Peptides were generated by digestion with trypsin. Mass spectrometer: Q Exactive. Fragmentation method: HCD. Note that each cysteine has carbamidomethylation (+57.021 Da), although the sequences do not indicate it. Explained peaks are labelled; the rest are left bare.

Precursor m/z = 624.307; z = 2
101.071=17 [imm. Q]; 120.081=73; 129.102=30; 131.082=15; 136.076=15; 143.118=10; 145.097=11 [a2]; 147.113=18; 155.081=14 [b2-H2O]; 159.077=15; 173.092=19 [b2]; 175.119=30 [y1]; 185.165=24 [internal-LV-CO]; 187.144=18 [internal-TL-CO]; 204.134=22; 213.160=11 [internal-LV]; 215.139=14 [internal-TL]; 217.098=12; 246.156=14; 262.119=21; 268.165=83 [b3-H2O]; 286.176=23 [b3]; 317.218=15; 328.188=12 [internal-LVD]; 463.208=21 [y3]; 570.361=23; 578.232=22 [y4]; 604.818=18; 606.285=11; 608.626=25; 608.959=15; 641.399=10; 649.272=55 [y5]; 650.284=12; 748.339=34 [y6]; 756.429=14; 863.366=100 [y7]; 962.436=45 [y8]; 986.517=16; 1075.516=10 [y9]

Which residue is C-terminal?
R (arginine).

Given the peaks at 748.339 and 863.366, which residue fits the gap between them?
For a gap of 115.027, the match is aspartate (D), with residue mass 115.027.

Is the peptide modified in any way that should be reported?
No reportable modification.

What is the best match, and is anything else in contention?
ATLVDVADQCR - almost certain, 99%

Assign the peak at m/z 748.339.
The ion at m/z 748.339 is y6, corresponding to the last 6 residues (VADQCR), charge 1+.

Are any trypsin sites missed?
Zero.